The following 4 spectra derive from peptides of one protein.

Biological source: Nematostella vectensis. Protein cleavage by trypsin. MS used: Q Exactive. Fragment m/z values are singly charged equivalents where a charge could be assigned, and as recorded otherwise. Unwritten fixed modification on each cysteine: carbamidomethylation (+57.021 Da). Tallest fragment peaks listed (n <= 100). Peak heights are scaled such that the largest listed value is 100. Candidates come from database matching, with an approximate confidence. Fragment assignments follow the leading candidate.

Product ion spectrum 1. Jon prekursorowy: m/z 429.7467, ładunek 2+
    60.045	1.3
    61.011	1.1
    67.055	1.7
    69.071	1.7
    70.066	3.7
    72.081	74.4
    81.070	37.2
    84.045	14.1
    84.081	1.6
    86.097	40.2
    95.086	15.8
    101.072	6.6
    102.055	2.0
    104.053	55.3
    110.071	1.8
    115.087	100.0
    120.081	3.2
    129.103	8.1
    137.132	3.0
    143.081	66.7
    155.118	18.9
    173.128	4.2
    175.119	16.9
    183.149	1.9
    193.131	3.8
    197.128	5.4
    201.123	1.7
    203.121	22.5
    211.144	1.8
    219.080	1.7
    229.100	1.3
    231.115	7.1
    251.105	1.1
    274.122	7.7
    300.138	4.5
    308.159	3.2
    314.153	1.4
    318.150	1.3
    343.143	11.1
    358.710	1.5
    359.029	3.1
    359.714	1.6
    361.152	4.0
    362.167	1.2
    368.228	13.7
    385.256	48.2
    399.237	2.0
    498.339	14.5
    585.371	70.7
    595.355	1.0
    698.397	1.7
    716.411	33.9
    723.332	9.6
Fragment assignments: 175.119 y1 +R; 385.256 y3 +PI; 498.339 y4 +L; 585.371 y5 +S; 716.411 y6 +M; 358.710 y6²⁺; 143.081 b1 +(+43.01)-V; 274.122 b2 +M; 361.152 b3 +S; 368.228 y3-NH3; 698.397 y6-H2O; 343.143 b3-H2O; 115.087 a1; 173.128 int SL-CO; 183.149 int LP-CO; 201.123 int SL; 211.144 int LP; 219.080 int MS; 60.045 imm S; 70.066 imm P; 72.081 imm V; 86.097 imm L/I; 104.053 imm M
ID: (+43.01)-VMSLPIR, high

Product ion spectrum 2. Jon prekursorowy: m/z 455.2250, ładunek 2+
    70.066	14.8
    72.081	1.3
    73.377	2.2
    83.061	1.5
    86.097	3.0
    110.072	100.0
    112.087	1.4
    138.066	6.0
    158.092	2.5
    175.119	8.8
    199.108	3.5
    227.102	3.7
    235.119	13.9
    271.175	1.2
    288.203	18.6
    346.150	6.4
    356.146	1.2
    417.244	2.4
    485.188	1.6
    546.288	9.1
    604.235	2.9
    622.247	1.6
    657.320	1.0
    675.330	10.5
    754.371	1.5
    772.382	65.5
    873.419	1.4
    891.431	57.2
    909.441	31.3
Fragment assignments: 175.119 y1 +R; 288.203 y2 +L; 417.244 y3 +E; 546.288 y4 +E; 675.330 y5 +E; 772.382 y6 +P; 235.119 b2 +HP; 622.247 b5 +EEE; 158.092 y1-NH3; 271.175 y2-NH3; 657.320 y5-H2O; 754.371 y6-H2O; 346.150 b3-H2O; 604.235 b5-H2O; 909.441 precursor; 199.108 int PE-CO; 227.102 int PE; 356.146 int PEE; 485.188 int PEEE; 70.066 imm P; 86.097 imm L/I; 110.072 imm H; 112.087 imm R-NH3
ID: HPEEELR, very high

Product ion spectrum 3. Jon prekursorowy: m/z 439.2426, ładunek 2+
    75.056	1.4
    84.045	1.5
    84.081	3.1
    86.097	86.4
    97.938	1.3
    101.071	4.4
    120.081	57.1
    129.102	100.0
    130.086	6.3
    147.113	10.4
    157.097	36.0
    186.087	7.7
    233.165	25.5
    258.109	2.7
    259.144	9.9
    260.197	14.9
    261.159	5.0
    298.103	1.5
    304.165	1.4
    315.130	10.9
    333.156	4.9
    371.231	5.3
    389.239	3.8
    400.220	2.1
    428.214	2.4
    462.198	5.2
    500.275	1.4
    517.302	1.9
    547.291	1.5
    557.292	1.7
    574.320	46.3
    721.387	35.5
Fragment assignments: 147.113 y1 +K; 260.197 y2 +L; 389.239 y3 +E; 517.302 y4 +Q; 574.320 y5 +G; 721.387 y6 +F; 157.097 b1 +(+43.01)-L; 304.165 b2 +F; 130.086 y1-NH3; 371.231 y3-H2O; 500.275 y4-NH3; 557.292 y5-NH3; 129.102 a1; 186.087 int GQ; 258.109 int QE; 315.130 int GQE; 333.156 int FGQ; 428.214 int GQEL; 462.198 int FGQE; 84.045 imm E-H2O; 84.081 imm K-NH3; 86.097 imm L/I; 101.071 imm Q; 120.081 imm F
ID: (+43.01)-LFGQELK, high

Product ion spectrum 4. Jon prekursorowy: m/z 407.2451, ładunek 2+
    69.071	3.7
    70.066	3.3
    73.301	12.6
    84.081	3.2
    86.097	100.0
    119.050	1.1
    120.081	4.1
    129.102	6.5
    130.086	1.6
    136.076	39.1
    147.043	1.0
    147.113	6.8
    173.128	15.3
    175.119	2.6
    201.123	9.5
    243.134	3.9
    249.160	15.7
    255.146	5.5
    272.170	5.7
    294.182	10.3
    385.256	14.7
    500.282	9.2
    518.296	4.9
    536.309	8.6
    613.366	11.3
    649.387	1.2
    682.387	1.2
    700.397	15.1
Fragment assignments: 175.119 y1 +R; 272.170 y2 +P; 385.256 y3 +I; 500.282 y4 +D; 613.366 y5 +L; 700.397 y6 +S; 201.123 b2 +IS; 255.146 y2-NH3; 682.387 y6-H2O; 173.128 a2; 70.066 imm P; 86.097 imm L/I
ID: ISLDIPR, very high

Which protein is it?
Vitellogenin (NEMVEDRAFT_v1g205229, A7S177).

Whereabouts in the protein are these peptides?
HPEEELR (364-370), LFGQELK (845-851), ISLDIPR (1052-1058), VMSLPIR (1295-1301).

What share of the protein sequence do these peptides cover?
The peptides include 28 of the 1488 residues of the protein (2%).